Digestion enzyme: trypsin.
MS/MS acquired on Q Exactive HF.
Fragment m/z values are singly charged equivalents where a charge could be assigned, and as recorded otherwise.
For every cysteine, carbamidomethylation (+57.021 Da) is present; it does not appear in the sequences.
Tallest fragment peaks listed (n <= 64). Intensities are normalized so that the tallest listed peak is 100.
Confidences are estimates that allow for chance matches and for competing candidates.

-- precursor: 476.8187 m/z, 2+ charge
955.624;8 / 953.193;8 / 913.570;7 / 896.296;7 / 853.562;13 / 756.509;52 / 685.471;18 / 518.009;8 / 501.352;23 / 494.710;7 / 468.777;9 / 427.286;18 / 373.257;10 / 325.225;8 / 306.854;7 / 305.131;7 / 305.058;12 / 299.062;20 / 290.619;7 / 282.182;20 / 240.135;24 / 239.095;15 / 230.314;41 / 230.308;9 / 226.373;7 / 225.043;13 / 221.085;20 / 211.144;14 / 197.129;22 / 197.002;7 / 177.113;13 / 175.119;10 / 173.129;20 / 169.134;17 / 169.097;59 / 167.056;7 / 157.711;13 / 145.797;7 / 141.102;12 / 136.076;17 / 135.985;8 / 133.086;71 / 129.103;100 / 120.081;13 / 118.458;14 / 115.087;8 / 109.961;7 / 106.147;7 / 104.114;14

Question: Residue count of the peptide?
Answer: 9 residues long.

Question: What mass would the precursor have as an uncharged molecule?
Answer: Neutral mass: 951.623 Da; formula: (m/z − 1.00728) × 2.

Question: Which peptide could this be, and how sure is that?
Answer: VPAALKVVR (high)

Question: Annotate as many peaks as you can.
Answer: 169.134 [a2] | 175.119 [y1] | 197.129 [b2] | 240.135 [internal PAA] | 282.182 [b6-NH3²⁺] | 373.257 [y3] | 427.286 [y8²⁺] | 501.352 [y4] | 685.471 [y6] | 756.509 [y7] | 853.562 [y8]

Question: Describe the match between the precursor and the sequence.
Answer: Theory gives m/z 476.8187; the error is then -0.1 ppm.

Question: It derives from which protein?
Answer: Large ribosomal subunit protein uL13 (Rpl13a, P19253), residues 120 to 128 (not unique: other genes encoding it, 1).

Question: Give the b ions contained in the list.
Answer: b2.